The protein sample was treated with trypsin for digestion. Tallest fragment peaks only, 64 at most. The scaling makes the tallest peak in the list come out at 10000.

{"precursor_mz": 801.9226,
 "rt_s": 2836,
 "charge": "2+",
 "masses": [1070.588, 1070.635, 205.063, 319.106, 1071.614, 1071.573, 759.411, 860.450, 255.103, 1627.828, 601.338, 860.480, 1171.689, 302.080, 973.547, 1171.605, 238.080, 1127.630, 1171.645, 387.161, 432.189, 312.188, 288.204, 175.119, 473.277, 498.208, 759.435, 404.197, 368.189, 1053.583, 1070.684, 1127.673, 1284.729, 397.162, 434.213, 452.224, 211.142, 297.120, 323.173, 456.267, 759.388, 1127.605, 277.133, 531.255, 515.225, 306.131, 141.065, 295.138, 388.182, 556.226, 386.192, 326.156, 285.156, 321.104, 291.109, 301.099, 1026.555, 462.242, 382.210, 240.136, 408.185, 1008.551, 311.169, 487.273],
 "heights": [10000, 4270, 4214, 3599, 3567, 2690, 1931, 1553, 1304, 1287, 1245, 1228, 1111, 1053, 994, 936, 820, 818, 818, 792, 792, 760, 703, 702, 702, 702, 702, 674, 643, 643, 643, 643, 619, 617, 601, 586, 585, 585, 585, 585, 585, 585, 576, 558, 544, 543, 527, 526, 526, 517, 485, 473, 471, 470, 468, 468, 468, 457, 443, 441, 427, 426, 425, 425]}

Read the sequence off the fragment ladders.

Precursor neutral mass is 1601.831 Da (m/z 801.9226, charge state 2+).

Reading from the C-terminal end, the y series starts at water plus a proton (19.018):
y1 175.119: +156.101 = R
y2 288.204: +113.085 = L/I
y4 473.277: +185.073 = a gap consistent with A + N, or G + Q
y5 601.338: +128.061 = Q
y7 759.411: +158.073 = a gap consistent with A + S, or G + T
y8 860.450: +101.039 = T
y9 973.547: +113.097 = L/I
y10 1070.588: +97.041 = P
y11 1171.645: +101.057 = T
y12 1284.729: +113.084 = L/I
Beyond the last y ion, up to the whole peptide (MH+): 318.11 = a stretch that the mass alone does not identify

b fragments, read from the N-terminus, starting with one proton (1.007):
b2 205.063: +204.056 = a gap consistent with G + M(+15.99)
b3 319.106: +114.043 = N
b4 432.189: +113.083 = L/I

Result: {204.056}NLTPLT{158.073}Q{185.073}LR, incomplete where a mass is shown. L stands for leucine or isoleucine, which have the same mass.

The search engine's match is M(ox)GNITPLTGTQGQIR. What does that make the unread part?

204.056 = M(ox)G (calculated 204.057)
158.073 = GT (calculated 158.069)
185.073 = GQ (calculated 185.080)
Whole peptide: calculated 1601.820 Da, measured 1601.831.

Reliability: 99%
Fragment assignments: 175.119 is y1; 288.204 is y2; 473.277 is y4; 601.338 is y5; 759.411 is y7; 860.450 is y8; 973.547 is y9; 487.273 is y9^2+; 1070.588 is y10; 1171.645 is y11; 1284.729 is y12; 205.063 is b2; 319.106 is b3; 432.189 is b4; 1053.583 is y10-NH3; 141.065 is b2-CH4SO; 301.099 is b3-H2O; 302.080 is b3-NH3; 368.189 is b4-CH4SO; 515.225 is b5-H2O; 291.109 is a3; 404.197 is a4; 211.142 is internal PL; 285.156 is internal GNI; 312.188 is internal ITP; 388.182 is internal TGTQ